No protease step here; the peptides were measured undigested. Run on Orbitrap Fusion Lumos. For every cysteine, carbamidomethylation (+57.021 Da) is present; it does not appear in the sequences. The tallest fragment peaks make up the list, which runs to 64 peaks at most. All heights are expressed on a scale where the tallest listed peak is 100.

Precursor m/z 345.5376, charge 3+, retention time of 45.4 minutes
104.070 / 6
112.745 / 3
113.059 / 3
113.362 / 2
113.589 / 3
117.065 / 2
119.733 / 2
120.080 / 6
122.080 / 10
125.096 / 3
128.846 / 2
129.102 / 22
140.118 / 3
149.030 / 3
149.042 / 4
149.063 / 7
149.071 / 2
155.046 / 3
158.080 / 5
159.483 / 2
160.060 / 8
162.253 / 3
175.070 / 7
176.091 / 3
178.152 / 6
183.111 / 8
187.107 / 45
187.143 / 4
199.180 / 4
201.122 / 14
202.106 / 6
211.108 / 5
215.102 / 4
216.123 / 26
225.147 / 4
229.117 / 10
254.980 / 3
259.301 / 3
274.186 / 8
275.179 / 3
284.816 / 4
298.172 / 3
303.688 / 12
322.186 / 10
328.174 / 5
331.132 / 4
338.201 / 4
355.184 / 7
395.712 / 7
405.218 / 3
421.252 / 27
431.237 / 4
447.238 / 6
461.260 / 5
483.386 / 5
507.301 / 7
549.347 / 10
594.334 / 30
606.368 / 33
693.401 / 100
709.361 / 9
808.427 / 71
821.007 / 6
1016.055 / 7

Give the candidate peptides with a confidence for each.
ILDSGKFRV (secure, 99%)

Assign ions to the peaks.
  120.080 F immonium
  199.180 a2+
  201.122 int LD-CO
  229.117 int LD
  274.186 y2+
  275.179 y4++
  303.688 y5++
  338.201 y6-H2O++
  395.712 y7-H2O++
  421.252 y3+
  461.260 y8++
  549.347 y4+
  606.368 y5+
  693.401 y6+
  808.427 y7+

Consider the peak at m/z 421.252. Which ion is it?
m/z: 421.252 | Ion: y3+ | Description: the last 3 residues (FRV), charge 1+

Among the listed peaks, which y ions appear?
y2, y3, y4, y5, y6, y7 and y8.